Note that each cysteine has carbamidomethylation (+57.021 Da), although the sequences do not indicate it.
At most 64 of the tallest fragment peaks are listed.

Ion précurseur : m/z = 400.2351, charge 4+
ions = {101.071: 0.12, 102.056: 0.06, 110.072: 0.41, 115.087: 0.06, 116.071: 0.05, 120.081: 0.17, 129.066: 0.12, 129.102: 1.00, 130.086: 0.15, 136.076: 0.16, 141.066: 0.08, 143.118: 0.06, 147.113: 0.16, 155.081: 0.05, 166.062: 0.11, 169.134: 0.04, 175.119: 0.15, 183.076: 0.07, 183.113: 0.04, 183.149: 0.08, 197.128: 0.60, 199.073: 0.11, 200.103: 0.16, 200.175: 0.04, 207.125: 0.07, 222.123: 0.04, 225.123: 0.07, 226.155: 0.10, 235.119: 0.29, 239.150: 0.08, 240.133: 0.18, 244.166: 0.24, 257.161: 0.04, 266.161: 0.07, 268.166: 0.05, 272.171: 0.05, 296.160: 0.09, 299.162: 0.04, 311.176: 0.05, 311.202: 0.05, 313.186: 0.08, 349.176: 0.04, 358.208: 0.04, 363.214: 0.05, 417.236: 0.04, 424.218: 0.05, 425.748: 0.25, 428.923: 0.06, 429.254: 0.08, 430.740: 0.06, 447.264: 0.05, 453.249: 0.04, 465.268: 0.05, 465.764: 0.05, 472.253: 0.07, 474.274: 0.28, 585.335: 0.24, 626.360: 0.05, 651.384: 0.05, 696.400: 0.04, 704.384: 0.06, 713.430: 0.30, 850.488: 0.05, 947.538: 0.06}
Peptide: (pyro)-QLAQKVPHKLNNPK (prob. 99%)
PTMs: cyclisation to pyroglutamate on the N-terminus
Calculated mass: 1596.9100 Da
Precursor mass error: +0.8 ppm
Explained intensity: 69%
From protein: U5 small nuclear ribonucleoprotein 200 kDa helicase (SNRNP200, O75643)
Position in protein: 1870-1883
Marked peaks:
y1-H2O 129.102
a2 197.128
imm(H) 110.072
y6 713.430
int(PH) 235.119
y8²⁺ 474.274
y7²⁺ 425.748
y2 244.166
y5 585.335
int(AQ) 200.103
y1 147.113
y1-NH3 130.086
imm(Q) 101.071
y2-H2O 226.155
b3 296.160
int(LAQ) 313.186
b2 225.123
int(PH-CO) 207.125
int(HK) 266.161
y4 472.253
y8 947.538
int(PHKLNN) 704.384
y7 850.488
a3 268.166
int(PHK) 363.214
b6 651.384
b4 424.218
y8-NH3²⁺ 465.764
y3 358.208
y6-NH3 696.400
y7-NH3²⁺ 417.236
int(QK) 257.161

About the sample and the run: In terms of species, the sample is from Homo sapiens. Sample conditions: material: peripheral blood mononuclear cells; treatment: inflammatory stimulation plus dexamethasone; extract: nuclear proteins; method: Q Exactive LC-MS/MS. enzyme=trypsin. The peptide ions were fragmented by HCD.